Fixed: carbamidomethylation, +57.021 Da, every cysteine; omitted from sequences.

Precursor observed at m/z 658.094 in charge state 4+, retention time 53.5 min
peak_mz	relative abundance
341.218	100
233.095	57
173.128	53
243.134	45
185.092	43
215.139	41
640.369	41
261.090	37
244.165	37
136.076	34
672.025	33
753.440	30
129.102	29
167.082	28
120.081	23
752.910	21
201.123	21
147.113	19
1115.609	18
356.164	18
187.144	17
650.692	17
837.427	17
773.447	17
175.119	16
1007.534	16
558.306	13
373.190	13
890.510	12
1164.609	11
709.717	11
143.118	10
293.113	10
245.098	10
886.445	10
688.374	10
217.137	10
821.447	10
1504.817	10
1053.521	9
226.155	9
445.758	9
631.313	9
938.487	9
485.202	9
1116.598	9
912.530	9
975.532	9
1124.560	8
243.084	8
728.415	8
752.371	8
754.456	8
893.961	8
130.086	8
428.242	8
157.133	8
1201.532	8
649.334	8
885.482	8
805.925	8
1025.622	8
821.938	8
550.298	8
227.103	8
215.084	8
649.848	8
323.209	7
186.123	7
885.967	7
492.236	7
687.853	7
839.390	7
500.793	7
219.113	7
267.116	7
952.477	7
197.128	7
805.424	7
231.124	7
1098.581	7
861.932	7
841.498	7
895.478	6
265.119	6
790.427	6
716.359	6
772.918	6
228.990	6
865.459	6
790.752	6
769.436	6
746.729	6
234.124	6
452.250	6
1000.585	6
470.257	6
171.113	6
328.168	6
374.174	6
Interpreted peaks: y1 = 147.113 | y2 = 244.165 | y3 = 341.218 | y3^2 = 171.113 | y4 = 470.257 | y6 = 640.369 | y8 = 890.510 | y8^2 = 445.758 | y13 = 1504.817 | y13^2 = 752.910 | y14^2 = 821.447 | y15^2 = 885.482 | y17^2 = 1007.534 | y17^3 = 672.025 | y18^3 = 709.717 | y20^3 = 790.427 | b2 = 261.090 | b3 = 374.174 | y1-18 = 129.102 | y1-17 = 130.086 | y2-18 = 226.155 | y3-18 = 323.209 | y4-18 = 452.250 | y17-64^2 = 975.532 | b3-18 = 356.164 | b4-18 = 485.202 | a2 = 233.095 | internal-PM[Oxidation]K = 373.190 | internal-PELFQH = 752.371 | imm F = 120.081
Peptide matches:
1. EMIELPM[Oxidation]KHPELFQHLGIEPPK, probability 99%
Elemental formula: C120H189N29O33S2 | Monoisotopic mass: 2628.3444 Da | Bond coverage: 13 of 21 | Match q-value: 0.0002

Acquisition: Sample conditions: organism: Metallosphaera javensis and Candidatus Micrarchaeota ARM-1; material: whole cells; treatment: co-culture with symbiont ARM-1. Protease: trypsin. Setup: Orbitrap Exploris 480, HCD.